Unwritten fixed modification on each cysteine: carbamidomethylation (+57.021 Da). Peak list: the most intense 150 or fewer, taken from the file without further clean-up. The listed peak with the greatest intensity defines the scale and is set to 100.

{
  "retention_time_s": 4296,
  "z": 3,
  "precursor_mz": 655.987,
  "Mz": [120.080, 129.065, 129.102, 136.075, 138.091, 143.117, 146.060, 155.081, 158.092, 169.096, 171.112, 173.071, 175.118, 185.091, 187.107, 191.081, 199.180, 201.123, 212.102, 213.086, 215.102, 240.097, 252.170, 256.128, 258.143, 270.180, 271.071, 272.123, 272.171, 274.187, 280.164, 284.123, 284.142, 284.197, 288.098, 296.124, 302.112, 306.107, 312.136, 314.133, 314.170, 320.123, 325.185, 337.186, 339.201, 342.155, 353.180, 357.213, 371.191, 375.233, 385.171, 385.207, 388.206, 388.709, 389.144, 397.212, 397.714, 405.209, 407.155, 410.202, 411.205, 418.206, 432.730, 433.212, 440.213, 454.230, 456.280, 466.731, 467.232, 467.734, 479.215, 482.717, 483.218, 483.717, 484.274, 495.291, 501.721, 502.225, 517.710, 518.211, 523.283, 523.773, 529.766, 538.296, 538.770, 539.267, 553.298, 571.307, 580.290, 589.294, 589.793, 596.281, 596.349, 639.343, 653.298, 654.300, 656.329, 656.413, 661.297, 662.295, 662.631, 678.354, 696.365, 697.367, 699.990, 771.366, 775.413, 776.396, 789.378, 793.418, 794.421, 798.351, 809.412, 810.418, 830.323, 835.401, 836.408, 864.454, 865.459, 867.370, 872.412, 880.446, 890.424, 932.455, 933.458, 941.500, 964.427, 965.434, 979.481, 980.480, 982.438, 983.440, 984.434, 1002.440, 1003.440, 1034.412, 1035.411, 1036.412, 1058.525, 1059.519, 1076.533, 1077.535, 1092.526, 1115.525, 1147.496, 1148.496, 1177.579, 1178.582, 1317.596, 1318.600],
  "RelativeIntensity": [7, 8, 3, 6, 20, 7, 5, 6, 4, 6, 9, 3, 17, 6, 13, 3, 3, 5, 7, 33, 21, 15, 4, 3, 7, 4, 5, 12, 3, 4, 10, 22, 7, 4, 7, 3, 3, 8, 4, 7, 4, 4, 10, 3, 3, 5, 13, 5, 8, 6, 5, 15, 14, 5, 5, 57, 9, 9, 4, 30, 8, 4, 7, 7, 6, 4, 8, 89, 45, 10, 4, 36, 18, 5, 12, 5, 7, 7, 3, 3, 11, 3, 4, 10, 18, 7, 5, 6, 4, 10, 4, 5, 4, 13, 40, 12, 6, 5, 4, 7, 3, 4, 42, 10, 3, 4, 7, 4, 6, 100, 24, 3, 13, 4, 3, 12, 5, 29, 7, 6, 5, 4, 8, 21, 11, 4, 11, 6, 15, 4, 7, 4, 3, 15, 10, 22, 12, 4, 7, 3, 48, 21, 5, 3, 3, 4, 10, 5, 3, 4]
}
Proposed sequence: VDVGLSW(diox)TPDAPGTYTVR [highly likely]
Modifications: dioxidation on W7 | Formula: C87H132N22O30 | Calculated mass: 1964.9480 Da | Matched intensity: 53% | Backbone bonds with an ion: 16 of 17 | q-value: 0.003 | Observed mass: 1964.939 Da | Residues the ladder does not order: V1-D2
Marked peaks: 793.418 y7, 397.212 y7(2+), 1076.533 y10, 696.365 y6, 213.086 internal PD, 864.454 y8, 794.421 y7+i, 284.123 internal PDA, 1077.535 y10+i, 215.102 b2, 538.770 y10(2+), 175.118 y1, 979.481 y9, 385.207 internal DVGL, 388.206 y7-H2O(2+), 639.343 y5, 353.180 b4-H2O, 187.107 a2, 272.123 internal DVG, 484.274 b5, 589.294 y11(2+), 538.296 y4, 1177.579 y11, 697.367 y6+i, 171.112 internal GL, 397.714 y7(2+)+i, 306.107 internal SW(diox), 371.191 b4, 456.280 a5, 890.424 b8, 288.098 internal SW(diox)-H2O, 143.117 internal GL-CO, 258.143 internal GLS, 539.267 y10(2+)+i, 1058.525 y10-H2O, 314.133 internal TPD, 432.730 y8(2+), 865.459 y8+i, 775.413 y7-H2O, 136.075 Y immonium, 375.233 y3, 571.307 b6, 169.096 internal AP, 789.378 b7, 185.091 internal PD-CO, 155.081 internal PG, 553.298 b6-H2O, 385.171 internal TPDA, 357.213 internal VGLS, 872.412 b8-H2O, 388.709 y7-H2O(2+)+i, 389.144 internal SW(diox)T-H2O, 1178.582 y11+i, 201.123 internal LS, 589.793 y11(2+)+i, 407.155 internal SW(diox)T, 980.480 y9+i, 771.366 b7-H2O, 270.180 internal VGL, 158.092 y1-NH3, 580.290 y11-H2O(2+), 274.187 y2, 314.170 b3, 529.766 y10-H2O(2+), 776.396 y7-NH3, 678.354 y6-H2O, 320.123 internal W(diox)T, 296.124 internal TPD-H2O, 302.112 internal W(diox)T-H2O, 256.128 internal PGT

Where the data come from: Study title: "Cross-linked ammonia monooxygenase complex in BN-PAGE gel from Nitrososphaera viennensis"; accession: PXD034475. Origin (species): Nitrososphaera viennensis EN76. Sample conditions: strain: EN76; material: membrane protein complex (ammonia monooxygenase band); treatment: DSSO cross-linking; medium: freshwater medium with ammonium chloride and pyruvate, continuous culture; extract: DDM membrane extract, BN-PAGE band 7. The digest was prepared with trypsin. For these measurements the instrument was Q Exactive HF and fragmentation was done by HCD.